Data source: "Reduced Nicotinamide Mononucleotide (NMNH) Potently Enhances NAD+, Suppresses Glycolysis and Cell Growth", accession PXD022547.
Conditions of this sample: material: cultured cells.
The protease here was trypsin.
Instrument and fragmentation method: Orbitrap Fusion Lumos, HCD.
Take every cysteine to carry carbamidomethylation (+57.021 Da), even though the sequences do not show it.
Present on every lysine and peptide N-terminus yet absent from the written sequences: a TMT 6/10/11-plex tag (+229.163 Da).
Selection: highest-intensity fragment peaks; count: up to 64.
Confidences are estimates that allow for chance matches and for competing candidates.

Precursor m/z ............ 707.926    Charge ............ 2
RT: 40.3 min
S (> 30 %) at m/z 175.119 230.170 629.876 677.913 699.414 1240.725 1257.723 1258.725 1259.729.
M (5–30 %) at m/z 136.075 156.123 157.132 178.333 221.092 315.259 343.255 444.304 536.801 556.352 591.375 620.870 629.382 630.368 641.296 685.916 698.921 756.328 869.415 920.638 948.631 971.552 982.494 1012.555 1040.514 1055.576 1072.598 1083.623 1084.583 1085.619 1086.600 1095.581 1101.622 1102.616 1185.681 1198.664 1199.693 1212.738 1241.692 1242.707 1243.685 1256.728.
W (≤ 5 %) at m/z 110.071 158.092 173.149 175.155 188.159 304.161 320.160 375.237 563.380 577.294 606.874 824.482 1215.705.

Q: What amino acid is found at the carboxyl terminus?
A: Arginine, written R.

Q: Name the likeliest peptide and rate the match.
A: {"LTFKYER": "secure"}

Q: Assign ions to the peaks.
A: 175.119 (y_1), 304.161 (y_2), 824.482 (y_4), 971.552 (y_5), 1072.598 (y_6), 536.801 (y_6++), 343.255 (b_1), 444.304 (b_2), 591.375 (b_3), 948.631 (b_4), 556.352 (b_5++), 1240.725 (b_6), 620.870 (b_6++), 158.092 (y_1-NH3), 1055.576 (y_6-NH3), 315.259 (a_1), 563.380 (a_3), 920.638 (a_4), 1212.738 (a_6), 698.921 (prec-H2O++), 699.414 (prec-NH3++), 136.075 (imm Y), 230.170 (cleaved tag)

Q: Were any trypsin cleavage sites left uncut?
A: Yes, 1: after K4.